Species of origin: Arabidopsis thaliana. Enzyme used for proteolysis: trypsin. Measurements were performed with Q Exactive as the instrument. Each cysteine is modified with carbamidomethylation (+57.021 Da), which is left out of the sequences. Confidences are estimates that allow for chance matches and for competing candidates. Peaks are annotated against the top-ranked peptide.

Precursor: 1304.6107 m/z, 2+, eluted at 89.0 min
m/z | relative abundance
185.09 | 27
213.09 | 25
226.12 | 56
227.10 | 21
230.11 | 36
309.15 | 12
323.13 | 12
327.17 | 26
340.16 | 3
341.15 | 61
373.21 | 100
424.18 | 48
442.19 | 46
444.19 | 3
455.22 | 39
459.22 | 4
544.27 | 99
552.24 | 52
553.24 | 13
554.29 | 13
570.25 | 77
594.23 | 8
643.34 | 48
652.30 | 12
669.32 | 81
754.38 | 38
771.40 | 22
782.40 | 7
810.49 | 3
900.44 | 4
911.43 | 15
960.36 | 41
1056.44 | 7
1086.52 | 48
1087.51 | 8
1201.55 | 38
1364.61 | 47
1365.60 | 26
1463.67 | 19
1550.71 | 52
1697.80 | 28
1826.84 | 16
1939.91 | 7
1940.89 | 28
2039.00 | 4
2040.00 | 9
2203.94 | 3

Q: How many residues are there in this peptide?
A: Peptide length = 22 residues.

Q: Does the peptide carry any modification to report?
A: Modifications to report: none.

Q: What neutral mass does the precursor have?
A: A neutral mass of 2607.207 Da follows from (m/z − 1.00728) × 2.

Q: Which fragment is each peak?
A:
  373.21 y3
  544.27 y5
  643.34 y6
  771.40 y7
  900.44 y8
  1086.52 y9
  1201.55 y10
  1364.61 y11
  1463.67 y12
  1550.71 y13
  1697.80 y14
  1826.84 y15
  1939.91 y16
  2039.00 y17
  213.09 b2
  341.15 b3
  442.19 b4
  570.25 b5
  669.32 b6
  782.40 b7
  911.43 b8
  754.38 y7-NH3
  323.13 b3-H2O
  424.18 b4-H2O
  552.24 b5-H2O
  652.30 b6-NH3
  185.09 a2
  226.12 internal PQ
  227.10 internal PE
  230.11 internal QT
  309.15 internal PQT-H2O
  327.17 internal PQT
  455.22 internal PQTQ
  554.29 internal PQTQV
  2040.00 y17 isotope

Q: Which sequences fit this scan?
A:
  DPQTQVLEFSVYDWEQVGNPEK (0.99)

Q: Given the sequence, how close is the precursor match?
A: Calculated m/z: 1304.6137; error: -2.3 ppm.

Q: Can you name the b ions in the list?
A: b2, b3, b4, b5, b6, b7 and b8.

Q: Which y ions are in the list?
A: y3, y5, y6, y7, y8, y9, y10, y11, y12, y13, y14, y15, y16 and y17.

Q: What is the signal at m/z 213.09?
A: It is b2 at m/z 213.09: the first 2 residues (DP), charge 1+.